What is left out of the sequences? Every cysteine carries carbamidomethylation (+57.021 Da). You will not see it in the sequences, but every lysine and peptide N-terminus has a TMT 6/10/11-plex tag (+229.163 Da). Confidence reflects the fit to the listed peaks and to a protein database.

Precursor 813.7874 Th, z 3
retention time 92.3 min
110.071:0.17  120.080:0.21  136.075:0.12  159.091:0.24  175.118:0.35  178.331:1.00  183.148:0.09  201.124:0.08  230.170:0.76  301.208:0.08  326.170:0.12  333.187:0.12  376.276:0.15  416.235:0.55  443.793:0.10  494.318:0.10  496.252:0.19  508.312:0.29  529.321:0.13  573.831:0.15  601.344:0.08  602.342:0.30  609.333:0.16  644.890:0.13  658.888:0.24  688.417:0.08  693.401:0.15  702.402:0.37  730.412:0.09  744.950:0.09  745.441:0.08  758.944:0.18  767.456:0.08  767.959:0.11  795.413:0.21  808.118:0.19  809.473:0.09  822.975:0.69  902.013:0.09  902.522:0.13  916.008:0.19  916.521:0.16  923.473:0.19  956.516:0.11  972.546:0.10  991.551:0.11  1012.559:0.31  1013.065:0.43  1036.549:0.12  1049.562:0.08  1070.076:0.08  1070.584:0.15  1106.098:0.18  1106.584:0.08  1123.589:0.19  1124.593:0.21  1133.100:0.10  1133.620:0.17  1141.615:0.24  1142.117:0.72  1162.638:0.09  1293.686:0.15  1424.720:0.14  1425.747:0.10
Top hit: ADIKEMGLSLQWLYSAR, 99%
Chemical formula: C105[13C]8H181N25[15N]2O30S | Monoisotopic mass: 2438.3397 Da | Error: +0.3 ppm | Matched intensity: 62% | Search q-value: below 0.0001 | Protein match: Transferrin receptor protein 1 (TFRC, P02786) | Location: 630-646 | Observed mass: 2438.340 Da | Stretches of unproven order: S15-A16
Fragment matches:
- whole tag, 230.170
- b11++, 822.975
- b2+, 416.235
- y15++ 13C, 1013.065
- b9++, 702.402
- y1+, 175.118
- y15++, 1012.559
- b7++, 602.342
- b5++, 508.312
- b8++, 658.888
- immonium W, 159.091
- y6+, 795.413
- b16-NH3++, 1124.593
- y7+, 923.473
- b12++, 916.008
- precursor-NH3+++, 808.118
- y9+, 1123.589
- y4+, 496.252
- b10++, 758.944
- y5+, 609.333
- b9-H2O++, 693.401
- y11+, 1293.686
- y16++ 13C, 1070.584
- b6++, 573.831
- y12+, 1424.720
- b3+, 529.321
- immonium Y, 136.075
- y8+, 1036.549
- y3+, 333.187
- b4++, 443.793
- b16++, 1133.100
- b13++, 972.546
- y16++, 1070.076
- int LS, 201.124
- b1+, 301.208

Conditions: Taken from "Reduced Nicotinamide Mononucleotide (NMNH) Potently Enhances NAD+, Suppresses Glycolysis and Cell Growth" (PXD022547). The sample was sourced from Homo sapiens. Conditions of this sample: material: cultured cells. Digestion of the proteins employed trypsin. MS2 spectra: HCD, acquired on Orbitrap Fusion Lumos.